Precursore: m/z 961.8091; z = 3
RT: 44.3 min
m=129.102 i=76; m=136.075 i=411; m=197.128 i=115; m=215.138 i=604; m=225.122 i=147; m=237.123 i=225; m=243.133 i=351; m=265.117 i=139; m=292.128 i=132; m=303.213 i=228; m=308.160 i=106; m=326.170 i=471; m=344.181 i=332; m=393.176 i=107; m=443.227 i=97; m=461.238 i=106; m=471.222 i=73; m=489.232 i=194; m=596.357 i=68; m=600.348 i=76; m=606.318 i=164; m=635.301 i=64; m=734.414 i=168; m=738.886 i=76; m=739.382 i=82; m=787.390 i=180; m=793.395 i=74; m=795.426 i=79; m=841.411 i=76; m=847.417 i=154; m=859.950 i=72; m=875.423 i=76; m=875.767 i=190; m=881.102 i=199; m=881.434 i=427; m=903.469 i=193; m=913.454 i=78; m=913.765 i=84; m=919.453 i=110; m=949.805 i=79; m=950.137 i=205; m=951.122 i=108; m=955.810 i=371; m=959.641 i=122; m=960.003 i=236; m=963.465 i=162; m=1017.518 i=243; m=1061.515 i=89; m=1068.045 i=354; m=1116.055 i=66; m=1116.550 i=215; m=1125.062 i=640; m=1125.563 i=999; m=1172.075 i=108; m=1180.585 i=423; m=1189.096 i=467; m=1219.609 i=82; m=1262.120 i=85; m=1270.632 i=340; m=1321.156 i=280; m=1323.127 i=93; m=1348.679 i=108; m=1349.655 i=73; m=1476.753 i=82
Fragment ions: 1125.563 y_19²⁺+i; 1125.062 y_19²⁺; 215.138 a_2; 326.170 b_3-H2O; 1189.096 y_20²⁺; 881.434 y_22³⁺+i; 1180.585 y_20-NH3²⁺; 136.075 imm Y; 955.810 precursor-H2O³⁺; 1068.045 y_18²⁺; 243.133 b_2; 1270.632 y_21²⁺; 344.181 b_3; 1321.156 y_22²⁺; 1017.518 y_17²⁺; 960.003 y_16²⁺; 303.213 y_2; 237.123 int TY-CO; 1116.550 y_19-NH3²⁺; 881.102 y_22³⁺; 489.232 b_4-H2O; 903.469 y_15²⁺; 734.414 y_6; 606.318 y_5; 847.417 y_21³⁺; 225.122 b_2-H2O; 265.117 int TY; 292.128 int YQ; 1348.679 y_11; 393.176 int TYQ; 1262.120 y_21-NH3²⁺; 1476.753 y_12; 1219.609 y_10; 739.382 y_12²⁺+i; 795.426 y_13²⁺; 738.886 y_12²⁺; 129.102 y_1-H2O; 859.950 y_14²⁺; 1116.055 y_19-H2O²⁺; 635.301 b_5
Candidate peptides:
#1 ELTYQNTDLSEIKEEEQVKSTDRK (99%)
Chemical formula: C121H199N33O48
Theoretical neutral mass: 2882.4145 Da
Matched intensity: 80%
Bond coverage: 16 of 23
From protein: Leucine-rich repeat flightless-interacting protein 1 (LRRFIP1, Q32MZ4)
Residues: 594-617
Organism: Homo sapiens

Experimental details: Sample: Homo sapiens. Sample conditions: extract: whole proteome; method: triplex SILAC (light/medium/heavy), basic reversed-phase fractionation, Q Exactive; silac mix: light lenalidomide 1 uM, medium lenalidomide 10 uM, heavy DMSO; fraction: 12. Enzyme used for proteolysis: trypsin. Peptide fragmentation: HCD.